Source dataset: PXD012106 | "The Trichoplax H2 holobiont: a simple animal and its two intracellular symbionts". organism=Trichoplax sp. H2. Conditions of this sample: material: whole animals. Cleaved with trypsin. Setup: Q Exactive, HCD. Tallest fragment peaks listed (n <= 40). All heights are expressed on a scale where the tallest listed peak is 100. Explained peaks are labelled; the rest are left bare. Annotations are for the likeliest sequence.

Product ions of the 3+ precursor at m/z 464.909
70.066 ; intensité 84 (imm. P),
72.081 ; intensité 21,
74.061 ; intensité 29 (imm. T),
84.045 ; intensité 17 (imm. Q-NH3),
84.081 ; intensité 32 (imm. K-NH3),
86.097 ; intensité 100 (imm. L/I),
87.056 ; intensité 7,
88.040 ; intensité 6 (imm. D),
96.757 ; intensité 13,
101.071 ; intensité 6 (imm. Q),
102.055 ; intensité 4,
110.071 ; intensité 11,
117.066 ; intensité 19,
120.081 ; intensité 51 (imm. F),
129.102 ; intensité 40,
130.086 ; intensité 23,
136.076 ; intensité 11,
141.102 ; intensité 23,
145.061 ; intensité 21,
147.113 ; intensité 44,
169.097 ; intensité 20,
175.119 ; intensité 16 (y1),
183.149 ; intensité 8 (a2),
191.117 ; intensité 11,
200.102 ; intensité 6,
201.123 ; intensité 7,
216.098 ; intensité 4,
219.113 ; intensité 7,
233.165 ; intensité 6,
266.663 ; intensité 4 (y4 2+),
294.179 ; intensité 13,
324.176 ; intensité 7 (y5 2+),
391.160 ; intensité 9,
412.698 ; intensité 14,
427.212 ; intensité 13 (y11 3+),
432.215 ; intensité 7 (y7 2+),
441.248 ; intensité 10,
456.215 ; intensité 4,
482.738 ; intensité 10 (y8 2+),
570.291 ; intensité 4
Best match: LPAFTTDDTQKR (confidence 90%)
Theoretical neutral mass: 1391.7045 Da; Intensity explained: 53%; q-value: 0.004; Measured neutral mass: 1391.705 Da; Order not fixed by the main ion series: P2-F4, T6-D7, T9-K11